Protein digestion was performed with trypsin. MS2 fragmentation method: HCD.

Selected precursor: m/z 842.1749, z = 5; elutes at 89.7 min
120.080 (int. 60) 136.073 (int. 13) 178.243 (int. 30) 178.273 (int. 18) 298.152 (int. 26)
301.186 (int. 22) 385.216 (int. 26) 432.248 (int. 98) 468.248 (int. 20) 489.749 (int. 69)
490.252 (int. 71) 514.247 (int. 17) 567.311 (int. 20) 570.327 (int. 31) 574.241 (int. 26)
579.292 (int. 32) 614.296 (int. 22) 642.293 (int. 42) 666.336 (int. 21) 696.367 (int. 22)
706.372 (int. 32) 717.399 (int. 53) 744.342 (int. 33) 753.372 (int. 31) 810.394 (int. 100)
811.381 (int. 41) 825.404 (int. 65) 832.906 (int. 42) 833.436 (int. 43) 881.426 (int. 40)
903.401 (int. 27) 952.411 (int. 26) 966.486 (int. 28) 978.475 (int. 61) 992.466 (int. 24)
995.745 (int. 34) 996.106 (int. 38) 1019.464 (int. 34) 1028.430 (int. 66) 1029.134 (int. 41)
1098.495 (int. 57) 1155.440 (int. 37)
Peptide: FEDIHPYSVSYSWDKQVEDEDHM[+15.9949]EVFPAGSSFPSTK (60%); something unlisted (40%)
Observed mass: 4205.838 Da
Labelled peaks:
120.08 imm(F)
136.07 imm(Y)
432.25 y4
489.75 y10++
490.25 y10++ isotope
642.29 b5
666.34 y6
753.37 y7
810.39 y8
881.43 y9
978.48 y10